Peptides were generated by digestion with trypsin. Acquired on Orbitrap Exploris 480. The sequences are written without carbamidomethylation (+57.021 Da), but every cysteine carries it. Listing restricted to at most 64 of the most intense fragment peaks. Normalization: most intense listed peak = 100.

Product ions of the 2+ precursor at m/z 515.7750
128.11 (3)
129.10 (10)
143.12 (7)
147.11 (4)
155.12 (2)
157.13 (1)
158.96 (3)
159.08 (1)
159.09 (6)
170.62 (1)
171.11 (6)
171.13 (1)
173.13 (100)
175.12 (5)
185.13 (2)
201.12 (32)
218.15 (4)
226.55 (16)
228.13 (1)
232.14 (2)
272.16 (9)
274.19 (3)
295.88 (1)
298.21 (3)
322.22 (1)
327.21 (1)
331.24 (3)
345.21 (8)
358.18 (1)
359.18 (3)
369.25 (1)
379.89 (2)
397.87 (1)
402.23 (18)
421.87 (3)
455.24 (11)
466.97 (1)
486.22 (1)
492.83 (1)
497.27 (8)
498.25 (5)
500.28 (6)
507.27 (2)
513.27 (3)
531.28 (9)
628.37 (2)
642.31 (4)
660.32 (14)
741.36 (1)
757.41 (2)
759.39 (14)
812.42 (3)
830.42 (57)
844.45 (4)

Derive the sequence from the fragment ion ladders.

At charge 2+, a precursor m/z of 515.7750 gives a neutral mass of 1029.535 Da.

The y series goes from the C-terminus, and its starting value is water plus a proton (19.018):
y1 147.11: +128.09 = K
y3 345.21: +198.10 = a gap that may be P + T (this step gives no order)
y4 402.23: +57.02 = G
y5 531.28: +129.05 = E
y6 660.32: +129.04 = E
y7 759.39: +99.07 = V
y8 830.42: +71.03 = A
Remainder from the last y ion to MH+: 200.12 = a gap that may be L/I + S, or T + V (this step gives no order)

b series, reading in from the N-terminus, initial value a proton (1.007):
b2 201.12: +200.11 = a gap that may be L/I + S, or T + V (this step gives no order)
b3 272.16: +71.04 = A

These singly charged ions give only part of the sequence: [200.11 Da]AVEEG[198.10 Da]K.

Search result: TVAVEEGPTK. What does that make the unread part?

200.11: TV, 200.116 by calculation
198.10: PT, 198.100 by calculation
Total: 1029.534 Da calculated, 1029.535 Da from the precursor.

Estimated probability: 99%
Fragment annotation: y1+ +K 147.11, y3+ +PT 345.21, y4+ +G 402.23, y5+ +E 531.28, y6+ +E 660.32, y7+ +V 759.39, y8+ +A 830.42, b2+ +TV 201.12, b3+ +A 272.16, y1-H2O+ 129.10, y3-H2O+ 327.21, y5-H2O+ 513.27, y6-H2O+ 642.31, y8-H2O+ 812.42, a2+ 173.13, prec-NH3++ 507.27, int(VA-CO) 143.12, int(VA) 171.11